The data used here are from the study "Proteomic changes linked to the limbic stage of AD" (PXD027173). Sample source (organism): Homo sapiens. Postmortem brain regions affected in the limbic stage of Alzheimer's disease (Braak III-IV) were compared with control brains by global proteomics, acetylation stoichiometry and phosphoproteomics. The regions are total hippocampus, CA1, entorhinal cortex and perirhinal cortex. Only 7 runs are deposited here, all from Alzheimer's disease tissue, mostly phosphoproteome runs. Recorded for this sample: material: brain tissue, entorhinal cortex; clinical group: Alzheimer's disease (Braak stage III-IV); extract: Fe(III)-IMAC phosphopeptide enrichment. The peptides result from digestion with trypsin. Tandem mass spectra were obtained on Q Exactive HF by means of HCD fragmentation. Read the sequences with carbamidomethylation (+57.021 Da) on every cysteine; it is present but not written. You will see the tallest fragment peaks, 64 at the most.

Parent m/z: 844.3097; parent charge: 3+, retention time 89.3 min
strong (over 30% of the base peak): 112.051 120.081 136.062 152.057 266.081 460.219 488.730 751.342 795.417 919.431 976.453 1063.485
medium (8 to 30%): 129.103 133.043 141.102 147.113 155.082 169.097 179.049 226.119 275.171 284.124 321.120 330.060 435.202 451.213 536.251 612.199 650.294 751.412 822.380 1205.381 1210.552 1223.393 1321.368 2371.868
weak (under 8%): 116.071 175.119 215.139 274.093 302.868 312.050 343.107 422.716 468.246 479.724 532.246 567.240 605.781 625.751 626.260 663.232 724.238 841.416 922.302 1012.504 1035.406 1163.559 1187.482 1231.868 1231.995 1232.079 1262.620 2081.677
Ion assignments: y1 at 147.11 | y3 at 275.17 | y4 at 435.20 | y5 at 536.25 | y6 at 650.29 | y7 at 751.34 | y8 at 822.38 | y9 at 919.43 | y9++ at 460.22 | y10 at 976.45 | y10++ at 488.73 | y11 at 1063.49 | y11++ at 532.25 | y12 at 1210.55 | y12++ at 605.78 | b6 at 724.24 | b11 at 1321.37 | y1-H2O at 129.10 | y9-H2O++ at 451.21 | y10-H2O++ at 479.72 | b3-H2O at 343.11 | b6-H3PO4 at 626.26 | b8-H3PO4 at 922.30 | b11-H3PO4 at 1223.39 | int PA-CO at 141.10 | int GP at 155.08 | int PA at 169.10 | int GPA at 226.12 | F immonium at 120.08 | C(cam) immonium at 133.04
Matches:
* EACS(ph)PVS(ph)EGDEFSGPATNTCGAK - 99%
Mods: phosphorylation on S4 and phosphorylation on S7
Formula: C95H149N27O46P2S2
Mass error: +0.2 ppm
Cleavages seen: 12 of 22
Taxon: Homo sapiens
Residues whose order the peaks leave open: E1-V6, S7-E11, G21-A22